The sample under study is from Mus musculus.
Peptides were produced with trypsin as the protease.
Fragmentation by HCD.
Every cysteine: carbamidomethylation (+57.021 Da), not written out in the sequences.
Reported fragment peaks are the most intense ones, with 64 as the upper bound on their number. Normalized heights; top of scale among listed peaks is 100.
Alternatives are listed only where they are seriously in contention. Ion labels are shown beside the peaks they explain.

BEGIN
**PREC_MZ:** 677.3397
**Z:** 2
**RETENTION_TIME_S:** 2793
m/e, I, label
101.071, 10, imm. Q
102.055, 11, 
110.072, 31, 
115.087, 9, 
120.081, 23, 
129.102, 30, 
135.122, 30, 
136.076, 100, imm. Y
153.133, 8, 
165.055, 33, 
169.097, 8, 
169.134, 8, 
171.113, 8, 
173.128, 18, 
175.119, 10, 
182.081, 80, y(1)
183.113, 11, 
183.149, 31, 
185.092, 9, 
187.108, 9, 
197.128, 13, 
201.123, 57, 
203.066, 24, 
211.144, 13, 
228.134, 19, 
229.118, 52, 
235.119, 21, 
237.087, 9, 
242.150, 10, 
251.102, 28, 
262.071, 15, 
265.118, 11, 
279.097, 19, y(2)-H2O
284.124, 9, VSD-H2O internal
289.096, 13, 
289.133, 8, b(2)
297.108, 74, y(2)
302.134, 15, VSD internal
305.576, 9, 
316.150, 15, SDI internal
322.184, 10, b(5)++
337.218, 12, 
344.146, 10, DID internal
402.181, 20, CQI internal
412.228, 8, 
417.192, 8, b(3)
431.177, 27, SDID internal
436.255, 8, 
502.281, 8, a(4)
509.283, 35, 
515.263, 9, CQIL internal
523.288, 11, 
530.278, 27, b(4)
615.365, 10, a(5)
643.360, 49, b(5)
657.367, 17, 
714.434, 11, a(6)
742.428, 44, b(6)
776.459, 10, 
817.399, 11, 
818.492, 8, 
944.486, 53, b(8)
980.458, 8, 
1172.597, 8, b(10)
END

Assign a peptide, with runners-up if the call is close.
1. KCQILVSDIDY - high

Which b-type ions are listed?
b2, b3, b4, b5, b6, b8 and b10.

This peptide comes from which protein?
Nebulin (Neb, A0A571BF58), residues 3095 to 3105.

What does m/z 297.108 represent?
It is y(2) at m/z 297.108: the last 2 residues (DY), charge 1+.

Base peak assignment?
You are looking at imm. Y at m/z 136.076, which corresponds to the immonium ion of tyrosine.